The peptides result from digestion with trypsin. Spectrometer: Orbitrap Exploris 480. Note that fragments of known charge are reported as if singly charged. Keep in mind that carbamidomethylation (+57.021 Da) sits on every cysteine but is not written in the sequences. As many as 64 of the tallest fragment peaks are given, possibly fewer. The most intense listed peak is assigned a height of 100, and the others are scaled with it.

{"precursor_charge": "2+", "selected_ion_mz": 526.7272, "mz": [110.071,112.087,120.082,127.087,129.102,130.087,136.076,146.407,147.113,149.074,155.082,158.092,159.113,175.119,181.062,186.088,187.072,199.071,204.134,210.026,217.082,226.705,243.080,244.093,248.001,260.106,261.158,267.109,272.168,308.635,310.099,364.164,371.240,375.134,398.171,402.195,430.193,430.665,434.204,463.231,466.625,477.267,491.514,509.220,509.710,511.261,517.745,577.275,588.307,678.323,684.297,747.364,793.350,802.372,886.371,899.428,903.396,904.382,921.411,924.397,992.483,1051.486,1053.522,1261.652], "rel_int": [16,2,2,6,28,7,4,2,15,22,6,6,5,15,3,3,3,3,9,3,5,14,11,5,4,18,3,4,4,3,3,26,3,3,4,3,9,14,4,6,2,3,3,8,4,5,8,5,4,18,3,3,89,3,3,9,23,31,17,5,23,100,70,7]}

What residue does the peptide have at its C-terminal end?
Lysine (K)

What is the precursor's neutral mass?
Computed: 1051.440 Da. Method: (m/z − 1.00728) × 2.

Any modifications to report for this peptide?
Negative.

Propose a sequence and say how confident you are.
MQDTNVCGK (very high)

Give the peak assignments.
129.10 -> y1-H2O; 130.09 -> y1-NH3; 147.11 -> y1; 204.13 -> y2; 243.08 -> b2-NH3; 260.11 -> b2; 364.16 -> y3; 375.13 -> b3; 430.19 -> int. DTNV; 463.23 -> y4; 577.28 -> y5; 678.32 -> y6; 793.35 -> y7; 903.40 -> y8-H2O; 904.38 -> y8-NH3; 921.41 -> y8

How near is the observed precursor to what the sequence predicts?
Calculated m/z 526.7286 implies an error of -2.7 ppm.

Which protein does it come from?
RB1-inducible coiled-coil protein 1 (RB1CC1, Q8TDY2), residues 777 to 785.

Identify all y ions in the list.
y1, y2, y3, y4, y5, y6, y7 and y8.